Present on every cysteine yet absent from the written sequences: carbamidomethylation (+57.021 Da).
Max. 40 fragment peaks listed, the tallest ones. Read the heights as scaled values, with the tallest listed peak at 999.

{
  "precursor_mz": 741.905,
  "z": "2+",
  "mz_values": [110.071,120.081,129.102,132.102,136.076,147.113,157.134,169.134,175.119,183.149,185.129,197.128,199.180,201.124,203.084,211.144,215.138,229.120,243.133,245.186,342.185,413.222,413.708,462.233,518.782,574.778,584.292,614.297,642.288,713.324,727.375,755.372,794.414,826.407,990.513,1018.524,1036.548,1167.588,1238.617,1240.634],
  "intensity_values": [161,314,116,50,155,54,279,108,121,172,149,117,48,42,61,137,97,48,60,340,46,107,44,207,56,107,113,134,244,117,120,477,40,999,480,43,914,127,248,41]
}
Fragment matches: 132.102 y1 +L, 245.186 y2 +L, 243.133 b2 +IE, 642.288 b5 +FDH, 755.372 b6 +L, 826.407 b7 +A, 413.708 b7++, 462.233 b8++ +P, 1036.548 b9 +L, 518.782 b9++, 1167.588 b10 +M, 584.292 b10++, 1238.617 b11 +A, 1018.524 b9-H2O, 215.138 a2, 614.297 a5, 727.375 a6, 157.134 internal LA-CO, 183.149 internal PL-CO, 185.129 internal LA, 203.084 internal MA, 211.144 internal PL, 342.185 internal PLM, 413.222 internal APLM, 110.071 imm H, 120.081 imm F
Peptide call: IEFDHLAPLMALL
Reliability: very high, 99%
Chemical formula: C70H111N15O18S | Calculated monoisotopic mass: 1481.7952 Da | Share of listed intensity explained: 78% | Bond coverage: 9 of 12 | Order not fixed by the main ion series: I1-E2, F3-H5

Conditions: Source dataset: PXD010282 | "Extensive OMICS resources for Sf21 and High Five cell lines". The study's record names Spodoptera frugiperda and Trichoplusia ni. Recorded for this sample: strain: Sf21; material: cells; extract: tryptic peptides, high pH reversed-phase prefractionated; method: MaxQuant Andromeda peak list, HCD FTMS. Proteolysis: trypsin. Note that fragments of known charge are reported as if singly charged.